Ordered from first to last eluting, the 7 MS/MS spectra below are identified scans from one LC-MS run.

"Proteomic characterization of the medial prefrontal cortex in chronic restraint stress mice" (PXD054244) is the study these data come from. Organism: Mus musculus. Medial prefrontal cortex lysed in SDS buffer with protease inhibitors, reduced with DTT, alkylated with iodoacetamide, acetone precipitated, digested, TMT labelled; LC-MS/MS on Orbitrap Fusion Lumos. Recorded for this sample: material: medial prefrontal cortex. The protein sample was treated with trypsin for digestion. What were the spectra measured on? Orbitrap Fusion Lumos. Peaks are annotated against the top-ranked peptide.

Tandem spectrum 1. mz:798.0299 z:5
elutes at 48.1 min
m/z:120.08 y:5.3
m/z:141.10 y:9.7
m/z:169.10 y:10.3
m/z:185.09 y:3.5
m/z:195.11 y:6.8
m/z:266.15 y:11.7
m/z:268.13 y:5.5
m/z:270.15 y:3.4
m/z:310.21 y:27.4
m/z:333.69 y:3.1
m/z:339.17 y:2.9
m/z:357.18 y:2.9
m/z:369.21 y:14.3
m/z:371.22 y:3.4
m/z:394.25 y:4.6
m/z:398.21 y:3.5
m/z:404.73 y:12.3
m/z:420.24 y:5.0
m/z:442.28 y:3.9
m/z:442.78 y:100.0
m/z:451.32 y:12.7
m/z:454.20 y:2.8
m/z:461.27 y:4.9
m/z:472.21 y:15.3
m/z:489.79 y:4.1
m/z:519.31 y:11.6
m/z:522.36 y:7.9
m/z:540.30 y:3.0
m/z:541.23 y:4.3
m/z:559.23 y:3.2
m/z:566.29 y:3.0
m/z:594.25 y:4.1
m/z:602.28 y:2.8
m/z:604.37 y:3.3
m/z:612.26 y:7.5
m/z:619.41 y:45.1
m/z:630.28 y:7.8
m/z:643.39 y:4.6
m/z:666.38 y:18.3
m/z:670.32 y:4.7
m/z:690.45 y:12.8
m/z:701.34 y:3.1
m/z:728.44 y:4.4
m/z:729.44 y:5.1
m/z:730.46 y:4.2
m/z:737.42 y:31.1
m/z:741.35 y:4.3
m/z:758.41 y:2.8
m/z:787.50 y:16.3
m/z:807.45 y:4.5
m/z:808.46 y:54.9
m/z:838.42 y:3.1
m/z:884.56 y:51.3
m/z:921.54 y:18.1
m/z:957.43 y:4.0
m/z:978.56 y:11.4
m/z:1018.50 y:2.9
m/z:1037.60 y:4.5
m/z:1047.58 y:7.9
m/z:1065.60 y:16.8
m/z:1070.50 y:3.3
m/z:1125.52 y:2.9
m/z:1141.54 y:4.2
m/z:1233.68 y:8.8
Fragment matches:
| m/z | ion |
|---|---|
| 451.32 | y1 |
| 522.36 | y2 |
| 619.41 | y3 |
| 310.21 | y3++ |
| 690.45 | y4 |
| 787.50 | y5 |
| 394.25 | y5++ |
| 884.56 | y6 |
| 442.78 | y6++ |
| 420.24 | b1 |
| 519.31 | b2 |
| 666.38 | b3 |
| 737.42 | b4 |
| 808.46 | b5 |
| 921.54 | b6 |
| 978.56 | b7 |
| 1065.60 | b8 |
| 1233.68 | b10 |
| 1047.58 | b8-H2O |
| 1037.60 | a8 |
| 141.10 | internal-PA-CO |
| 169.10 | internal-PA |
| 185.09 | internal-SP |
| 195.11 | internal-PP |
| 266.15 | internal-PAP |
| 270.15 | internal-PAT |
| 357.18 | internal-APST |
| 369.21 | internal-LAPS |
| 472.21 | internal-PSTAD |
| 120.08 | immonium F |
Proposed sequence: (tmtpro)-DVFAALGSPAPATGASGQASELAPSTADSAVPPAPAK(tmtpro)
Assignment confidence: 90%
Formula: C163[13C]14H283N41[15N]4O58 | Backbone bonds with an ion: 15 of 36 | Protein's organism: Mus musculus | Order not fixed by the main ion series: P9-A10, P11-V31

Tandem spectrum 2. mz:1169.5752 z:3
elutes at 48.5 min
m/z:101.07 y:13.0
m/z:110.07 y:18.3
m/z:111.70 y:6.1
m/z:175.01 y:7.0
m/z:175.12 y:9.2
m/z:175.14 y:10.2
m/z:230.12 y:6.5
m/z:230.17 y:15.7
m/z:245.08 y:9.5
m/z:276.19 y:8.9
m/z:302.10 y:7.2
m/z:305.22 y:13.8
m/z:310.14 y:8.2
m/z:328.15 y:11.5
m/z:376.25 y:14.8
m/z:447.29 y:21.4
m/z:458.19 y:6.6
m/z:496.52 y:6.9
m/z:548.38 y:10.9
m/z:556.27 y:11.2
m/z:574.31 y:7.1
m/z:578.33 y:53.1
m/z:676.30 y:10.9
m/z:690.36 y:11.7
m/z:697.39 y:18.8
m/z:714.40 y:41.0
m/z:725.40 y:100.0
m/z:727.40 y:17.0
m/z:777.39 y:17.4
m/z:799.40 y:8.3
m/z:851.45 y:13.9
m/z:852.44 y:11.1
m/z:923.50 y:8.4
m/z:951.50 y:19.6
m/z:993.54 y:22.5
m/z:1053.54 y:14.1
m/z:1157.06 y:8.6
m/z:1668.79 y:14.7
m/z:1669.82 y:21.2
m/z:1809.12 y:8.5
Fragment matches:
| m/z | ion |
|---|---|
| 175.12 | y1 |
| 714.40 | y6 |
| 851.45 | y7 |
| 993.54 | y9 |
| 1668.79 | y15 |
| 376.25 | b1 |
| 447.29 | b2 |
| 578.33 | b3 |
| 725.40 | b4 |
| 951.50 | b6 |
| 777.39 | y14-H2O++ |
| 923.50 | a6 |
| 245.08 | internal-DE |
| 302.10 | internal-DEG |
| 310.14 | internal-PET-H2O |
| 328.15 | internal-PET |
| 556.27 | internal-PETLD |
| 676.30 | internal-PSTQFD |
| 101.07 | immonium Q |
| 110.07 | immonium H |
| 305.22 | tag ion |
Proposed sequence: (tmtpro)-AAMFPETLDEGMQIPSTQFDAAHPTNVQR
Assignment confidence: 90%
Formula: C146[13C]7H237N39[15N]2O49S2 | Backbone bonds with an ion: 10 of 28 | Protein's organism: Mus musculus | Order not fixed by the main ion series: P5-E6, T7-I14, P15-D20, P24-Q28

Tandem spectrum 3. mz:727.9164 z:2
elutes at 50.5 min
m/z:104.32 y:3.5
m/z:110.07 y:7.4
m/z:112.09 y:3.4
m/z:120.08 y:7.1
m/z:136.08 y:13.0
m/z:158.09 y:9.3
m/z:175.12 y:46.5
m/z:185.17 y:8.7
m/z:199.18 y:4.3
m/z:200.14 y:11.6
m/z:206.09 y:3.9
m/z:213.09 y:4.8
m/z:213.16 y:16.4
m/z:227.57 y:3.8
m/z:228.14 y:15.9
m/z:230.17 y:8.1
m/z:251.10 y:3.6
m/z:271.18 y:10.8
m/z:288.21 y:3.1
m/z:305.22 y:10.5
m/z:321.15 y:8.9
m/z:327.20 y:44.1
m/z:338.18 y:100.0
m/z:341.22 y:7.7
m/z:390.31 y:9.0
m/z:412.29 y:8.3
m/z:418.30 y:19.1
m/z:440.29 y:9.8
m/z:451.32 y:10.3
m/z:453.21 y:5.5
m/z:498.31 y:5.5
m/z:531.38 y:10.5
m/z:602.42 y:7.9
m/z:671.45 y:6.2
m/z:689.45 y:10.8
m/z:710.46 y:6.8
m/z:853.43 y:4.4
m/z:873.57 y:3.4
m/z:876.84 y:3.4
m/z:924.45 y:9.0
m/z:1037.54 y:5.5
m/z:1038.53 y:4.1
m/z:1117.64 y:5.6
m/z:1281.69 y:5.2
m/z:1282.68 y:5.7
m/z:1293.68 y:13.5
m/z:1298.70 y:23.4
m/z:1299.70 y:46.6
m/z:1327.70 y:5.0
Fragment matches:
| m/z | ion |
|---|---|
| 175.12 | y1 |
| 338.18 | y2 |
| 453.21 | y3 |
| 924.45 | y8 |
| 1037.54 | y9 |
| 418.30 | b1 |
| 531.38 | b2 |
| 602.42 | b3 |
| 689.45 | b4 |
| 873.57 | b6 |
| 1117.64 | b8 |
| 158.09 | y1-NH3 |
| 321.15 | y2-NH3 |
| 671.45 | b4-H2O |
| 390.31 | a1 |
| 112.09 | immonium R-NH3 |
| 136.08 | immonium Y |
| 305.22 | tag ion |
Proposed sequence: (tmtpro)-LLASIAEDYR
Assignment confidence: 99%
Formula: C59[13C]7H108N14[15N]2O20 | Backbone bonds with an ion: 8 of 9 | Protein's organism: Mus musculus | Order not fixed by the main ion series: I5-A6

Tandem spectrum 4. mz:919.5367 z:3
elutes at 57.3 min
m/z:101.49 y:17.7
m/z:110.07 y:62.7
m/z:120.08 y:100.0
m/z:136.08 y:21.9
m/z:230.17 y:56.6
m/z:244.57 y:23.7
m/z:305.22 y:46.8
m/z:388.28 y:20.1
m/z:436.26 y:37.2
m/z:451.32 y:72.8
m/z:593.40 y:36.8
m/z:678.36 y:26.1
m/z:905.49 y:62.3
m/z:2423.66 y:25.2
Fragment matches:
| m/z | ion |
|---|---|
| 451.32 | y1 |
| 593.40 | y3 |
| 436.26 | b1 |
| 678.36 | b3 |
| 905.49 | b5 |
| 305.22 | tag ion |
Proposed sequence: (tmtpro)-MQNINEDLK(tmtpro)DILQAAK(tmtpro)
Assignment confidence: 90%
Formula: C102[13C]21H209N25[15N]6O36S | Backbone bonds with an ion: 5 of 15 | Protein's organism: Mus musculus | Order not fixed by the main ion series: Q2-N3, I4-N5, E6-Q13

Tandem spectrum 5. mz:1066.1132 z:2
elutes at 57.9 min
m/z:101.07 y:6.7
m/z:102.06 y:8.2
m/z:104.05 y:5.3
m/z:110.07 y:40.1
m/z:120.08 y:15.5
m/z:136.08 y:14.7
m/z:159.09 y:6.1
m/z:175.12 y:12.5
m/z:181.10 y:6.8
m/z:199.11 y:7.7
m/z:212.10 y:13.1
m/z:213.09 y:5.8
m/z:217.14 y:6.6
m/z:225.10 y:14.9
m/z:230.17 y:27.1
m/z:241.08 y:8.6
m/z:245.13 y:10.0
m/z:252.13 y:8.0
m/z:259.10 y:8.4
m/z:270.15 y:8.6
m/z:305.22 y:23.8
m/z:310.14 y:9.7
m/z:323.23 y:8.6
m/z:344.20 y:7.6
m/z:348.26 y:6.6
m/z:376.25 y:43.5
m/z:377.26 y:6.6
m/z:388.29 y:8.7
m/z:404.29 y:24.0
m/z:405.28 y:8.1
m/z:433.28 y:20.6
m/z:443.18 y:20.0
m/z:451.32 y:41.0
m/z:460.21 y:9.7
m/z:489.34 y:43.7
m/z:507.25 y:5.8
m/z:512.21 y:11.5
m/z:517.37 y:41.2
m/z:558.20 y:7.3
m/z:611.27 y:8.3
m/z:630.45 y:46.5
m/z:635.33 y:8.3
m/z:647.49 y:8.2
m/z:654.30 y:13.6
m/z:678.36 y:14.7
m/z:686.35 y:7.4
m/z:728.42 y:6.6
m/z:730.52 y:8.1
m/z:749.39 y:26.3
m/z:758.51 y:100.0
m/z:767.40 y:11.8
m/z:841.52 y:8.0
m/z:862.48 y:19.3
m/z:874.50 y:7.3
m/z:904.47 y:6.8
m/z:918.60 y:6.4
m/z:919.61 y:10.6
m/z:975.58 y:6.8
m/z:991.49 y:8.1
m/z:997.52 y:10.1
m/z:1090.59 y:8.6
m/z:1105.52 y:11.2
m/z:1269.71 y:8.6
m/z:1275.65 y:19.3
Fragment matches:
| m/z | ion |
|---|---|
| 451.32 | y1 |
| 728.42 | y3 |
| 841.52 | y4 |
| 1269.71 | y8 |
| 433.28 | b1 |
| 678.36 | b3 |
| 749.39 | b4 |
| 862.48 | b5 |
| 975.58 | b6 |
| 1090.59 | b7 |
| 405.28 | a1 |
| 101.07 | immonium Q |
| 104.05 | immonium M |
| 136.08 | immonium Y |
| 305.22 | tag ion |
Proposed sequence: (tmtpro)-QMNAIIDTVINYK(tmtpro)
Assignment confidence: 99%
Formula: C83[13C]14H161N19[15N]4O27S | Backbone bonds with an ion: 9 of 12 | Protein's organism: Mus musculus | Order not fixed by the main ion series: M2-N3, T8-V9, N11-Y12

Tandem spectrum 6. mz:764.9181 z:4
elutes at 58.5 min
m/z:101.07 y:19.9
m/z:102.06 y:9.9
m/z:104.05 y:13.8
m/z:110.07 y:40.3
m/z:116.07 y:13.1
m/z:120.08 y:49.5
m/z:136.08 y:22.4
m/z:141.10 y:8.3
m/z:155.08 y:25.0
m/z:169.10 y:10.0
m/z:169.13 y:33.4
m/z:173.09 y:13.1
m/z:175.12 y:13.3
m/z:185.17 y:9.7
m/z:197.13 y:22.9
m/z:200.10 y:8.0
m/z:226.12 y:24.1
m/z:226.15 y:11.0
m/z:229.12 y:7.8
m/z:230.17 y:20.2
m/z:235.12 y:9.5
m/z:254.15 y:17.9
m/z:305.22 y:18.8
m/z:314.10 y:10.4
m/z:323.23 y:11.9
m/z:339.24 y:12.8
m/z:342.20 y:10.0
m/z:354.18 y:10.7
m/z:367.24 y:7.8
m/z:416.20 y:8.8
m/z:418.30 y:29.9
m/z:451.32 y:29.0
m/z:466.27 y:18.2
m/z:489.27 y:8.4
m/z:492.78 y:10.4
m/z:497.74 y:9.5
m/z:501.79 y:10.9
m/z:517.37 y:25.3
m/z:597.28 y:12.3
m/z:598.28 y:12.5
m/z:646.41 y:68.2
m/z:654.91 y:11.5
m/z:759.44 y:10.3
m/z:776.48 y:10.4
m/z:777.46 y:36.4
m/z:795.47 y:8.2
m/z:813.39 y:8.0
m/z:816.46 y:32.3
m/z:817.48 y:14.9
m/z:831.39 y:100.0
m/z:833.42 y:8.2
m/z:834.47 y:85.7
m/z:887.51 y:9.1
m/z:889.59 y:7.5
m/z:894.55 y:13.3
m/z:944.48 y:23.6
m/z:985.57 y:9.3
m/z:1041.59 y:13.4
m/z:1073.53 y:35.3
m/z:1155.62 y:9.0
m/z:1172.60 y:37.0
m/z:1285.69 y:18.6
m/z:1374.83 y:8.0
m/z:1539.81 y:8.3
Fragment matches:
| m/z | ion |
|---|---|
| 175.12 | y1 |
| 597.28 | y5 |
| 831.39 | y7 |
| 416.20 | y7++ |
| 944.48 | y8 |
| 1073.53 | y9 |
| 1172.60 | y10 |
| 1285.69 | y11 |
| 418.30 | b1 |
| 517.37 | b2 |
| 646.41 | b3 |
| 777.46 | b4 |
| 834.47 | b5 |
| 813.39 | y7-H2O |
| 759.44 | b4-H2O |
| 816.46 | b5-H2O |
| 1041.59 | b8-H2O |
| 141.10 | internal-PA-CO |
| 155.08 | internal-GP |
| 169.10 | internal-PA |
| 169.13 | internal-PV-CO |
| 197.13 | internal-PV |
| 200.10 | internal-AQ |
| 226.12 | internal-GPA |
| 229.12 | internal-VE |
| 235.12 | internal-PH |
| 254.15 | internal-GPV |
| 342.20 | internal-IVE |
| 367.24 | internal-LGPV |
| 101.07 | immonium Q |
| 102.06 | immonium E |
| 104.05 | immonium M |
| 110.07 | immonium H |
| 120.08 | immonium F |
| 305.22 | tag ion |
Proposed sequence: (tmtpro)-LVEMGPAGAQFLGPVIVEIPHFGSMR
Assignment confidence: 90%
Formula: C134[13C]7H223N33[15N]2O36S2 | Backbone bonds with an ion: 12 of 25 | Protein's organism: Mus musculus | Order not fixed by the main ion series: P6-V15, P20-H21, F22-M25

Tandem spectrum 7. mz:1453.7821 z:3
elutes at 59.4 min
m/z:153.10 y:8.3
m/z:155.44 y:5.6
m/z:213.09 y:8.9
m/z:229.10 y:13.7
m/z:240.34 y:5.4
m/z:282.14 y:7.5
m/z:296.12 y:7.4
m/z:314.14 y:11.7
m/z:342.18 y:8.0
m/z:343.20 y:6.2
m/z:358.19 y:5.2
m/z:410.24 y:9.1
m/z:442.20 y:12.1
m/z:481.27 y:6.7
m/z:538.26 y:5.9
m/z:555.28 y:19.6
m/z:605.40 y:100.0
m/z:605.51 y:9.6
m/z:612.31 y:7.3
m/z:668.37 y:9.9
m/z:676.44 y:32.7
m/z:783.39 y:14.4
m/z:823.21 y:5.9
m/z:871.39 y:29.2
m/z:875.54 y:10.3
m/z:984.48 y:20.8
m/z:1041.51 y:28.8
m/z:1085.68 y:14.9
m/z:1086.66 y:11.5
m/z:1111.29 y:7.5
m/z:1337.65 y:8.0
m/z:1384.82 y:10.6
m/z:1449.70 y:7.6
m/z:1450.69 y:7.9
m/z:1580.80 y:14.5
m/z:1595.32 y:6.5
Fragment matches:
| m/z | ion |
|---|---|
| 605.40 | y3 |
| 676.44 | y4 |
| 875.54 | y6 |
| 1085.68 | y8 |
| 1384.82 | y11 |
| 612.31 | b2 |
| 871.39 | b5 |
| 984.48 | b6 |
| 1041.51 | b7 |
| 1580.80 | b12 |
| 1449.70 | b11-H2O |
| 213.09 | internal-PD |
| 229.10 | internal-PM |
| 296.12 | internal-PES-H2O |
| 314.14 | internal-PES |
| 342.18 | internal-PML |
| 410.24 | internal-PLAQ |
| 442.20 | internal-PDTQ |
| 555.28 | internal-PDTQL |
| 668.37 | internal-PDTQLL |
| 1450.69 | b11-H2O isotope |
Proposed sequence: (tmtpro)-FC(cam)SGDLGPESILPDTQLLDPMLAEAPTTPLAQAPGK(tmtpro)
Assignment confidence: 90%
Formula: C181[13C]14H314N42[15N]4O61S2 | Backbone bonds with an ion: 10 of 35 | Protein's organism: Mus musculus | Order not fixed by the main ion series: F1-C2, S3-D5, P8-L12, P13-A25, P26-T28, P29-L30, A31-Q32, P34-K36